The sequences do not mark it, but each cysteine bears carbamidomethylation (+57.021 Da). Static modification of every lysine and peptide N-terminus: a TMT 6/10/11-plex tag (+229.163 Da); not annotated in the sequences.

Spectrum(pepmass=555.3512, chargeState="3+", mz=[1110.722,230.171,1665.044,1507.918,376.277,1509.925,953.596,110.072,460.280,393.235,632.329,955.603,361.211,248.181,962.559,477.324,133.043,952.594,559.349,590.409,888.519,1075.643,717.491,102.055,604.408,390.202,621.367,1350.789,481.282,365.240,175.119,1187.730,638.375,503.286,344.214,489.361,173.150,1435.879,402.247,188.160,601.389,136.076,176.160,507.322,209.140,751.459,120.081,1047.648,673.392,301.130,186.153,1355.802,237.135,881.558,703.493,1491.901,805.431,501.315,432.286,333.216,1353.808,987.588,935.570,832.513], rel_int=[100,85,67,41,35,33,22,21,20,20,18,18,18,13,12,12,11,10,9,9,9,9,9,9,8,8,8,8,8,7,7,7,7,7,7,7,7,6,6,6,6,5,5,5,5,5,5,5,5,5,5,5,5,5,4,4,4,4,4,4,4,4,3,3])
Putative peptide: NMKEILTK (prob. 90%)
Modifications: only the fixed ones; Precursor error: +0.4 ppm; Backbone bonds with an ion: 6 of 7; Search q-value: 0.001; Protein's organism: Homo sapiens; Neutral mass: 1663.032 Da
Explained peaks:
102.055	immonium E
230.171	cleaved tag
344.214	b_1
376.277	y_1
477.324	y_2
481.282	b_4^2+
590.409	y_3
703.493	y_4
832.513	b_3
1187.730	b_6

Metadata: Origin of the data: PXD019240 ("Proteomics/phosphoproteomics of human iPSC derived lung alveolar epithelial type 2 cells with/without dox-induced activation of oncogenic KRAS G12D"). Species: Homo sapiens. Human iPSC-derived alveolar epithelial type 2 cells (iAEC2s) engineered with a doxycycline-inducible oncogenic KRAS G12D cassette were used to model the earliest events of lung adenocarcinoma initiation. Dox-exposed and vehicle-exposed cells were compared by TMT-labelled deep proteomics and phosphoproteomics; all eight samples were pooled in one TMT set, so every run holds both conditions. The sample: strain: iPSC line with NKX2-1 GFP and SFTPC tdTomato reporters; material: iPSC-derived alveolar epithelial type 2 cells; genotype: doxycycline-inducible KRAS G12D in AAVS1; extract: whole proteome; tmt mix: doxycycline vs vehicle. Digestion was done with trypsin. Analysis was carried out on Q Exactive HF-X. Where isotope peaks gave a fragment's charge, it was converted to its singly charged m/z.